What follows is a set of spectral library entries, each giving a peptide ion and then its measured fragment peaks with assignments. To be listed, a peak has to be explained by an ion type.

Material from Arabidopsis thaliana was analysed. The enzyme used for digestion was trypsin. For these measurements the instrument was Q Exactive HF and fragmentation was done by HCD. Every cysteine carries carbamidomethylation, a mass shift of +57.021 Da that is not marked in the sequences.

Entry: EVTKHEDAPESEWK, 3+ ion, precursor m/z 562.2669
102.056 31 a1
110.072 16 imm. H
129.102 79 y1-H2O
130.086 25 y1-NH3
147.113 42 y1
159.091 55 imm. W
201.123 100 a2
211.107 10 b2-H2O
227.103 23 int PE
229.120 19 b2
230.150 15 int TK
312.156 10 b3-H2O
316.167 12 y2-NH3
333.192 84 y2
353.680 12 b6-H2O++
388.185 89 y6++
411.193 70 b7-H2O++
420.198 10 b7++
443.178 22 int PESE
446.711 30 b8-H2O++
549.266 41 y4
556.263 32 precursor-H2O+++
577.309 17 b5-H2O
614.268 17 y10++
629.259 9 int PESEW
678.310 37 y5
728.836 23 y12++
775.363 90 y6
846.400 23 y7
892.417 26 b8-H2O
910.422 11 b8
961.427 11 y8
Confidence in the match: 0.99